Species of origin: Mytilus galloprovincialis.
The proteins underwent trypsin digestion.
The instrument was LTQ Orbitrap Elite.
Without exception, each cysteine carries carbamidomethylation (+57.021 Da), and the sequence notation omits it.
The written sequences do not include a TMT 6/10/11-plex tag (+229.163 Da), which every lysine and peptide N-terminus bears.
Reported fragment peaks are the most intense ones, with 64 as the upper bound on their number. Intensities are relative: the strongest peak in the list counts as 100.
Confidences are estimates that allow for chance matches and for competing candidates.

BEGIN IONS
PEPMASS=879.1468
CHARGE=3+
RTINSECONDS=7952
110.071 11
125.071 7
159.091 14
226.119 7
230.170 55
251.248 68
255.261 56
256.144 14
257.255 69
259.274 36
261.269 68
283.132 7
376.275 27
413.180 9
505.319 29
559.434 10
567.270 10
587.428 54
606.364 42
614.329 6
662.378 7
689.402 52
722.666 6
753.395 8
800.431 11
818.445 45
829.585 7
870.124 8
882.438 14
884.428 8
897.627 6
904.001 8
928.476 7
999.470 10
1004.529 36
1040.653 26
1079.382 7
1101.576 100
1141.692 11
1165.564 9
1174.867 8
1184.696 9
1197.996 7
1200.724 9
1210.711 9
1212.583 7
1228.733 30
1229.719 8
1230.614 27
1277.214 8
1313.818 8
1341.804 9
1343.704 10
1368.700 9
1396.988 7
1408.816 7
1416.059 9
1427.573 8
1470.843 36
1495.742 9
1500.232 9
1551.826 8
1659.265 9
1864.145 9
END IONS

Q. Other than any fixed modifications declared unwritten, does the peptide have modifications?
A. Yes. Mods: oxidation on M13.

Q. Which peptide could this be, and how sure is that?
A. {"KPQLDTSIEPWEM[Oxidation]TEK": "99%"}

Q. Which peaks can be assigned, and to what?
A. 376.28 [y1], 505.32 [y2], 606.36 [y3], 753.40 [y4], 882.44 [y5], 1165.56 [y7], 587.43 [b1], 1040.65 [b5], 1141.69 [b6], 1228.73 [b7], 1341.80 [b8], 1470.84 [b9], 689.40 [y4-CH4SO], 818.45 [y5-CH4SO], 1101.58 [y7-CH4SO], 1230.61 [y8-CH4SO], 1343.70 [y9-CH4SO], 1210.71 [b7-H2O], 559.43 [a1], 1200.72 [a7], 1313.82 [a8], 413.18 [internal-EPW], 159.09 [W immonium], 230.17 [cleaved tag]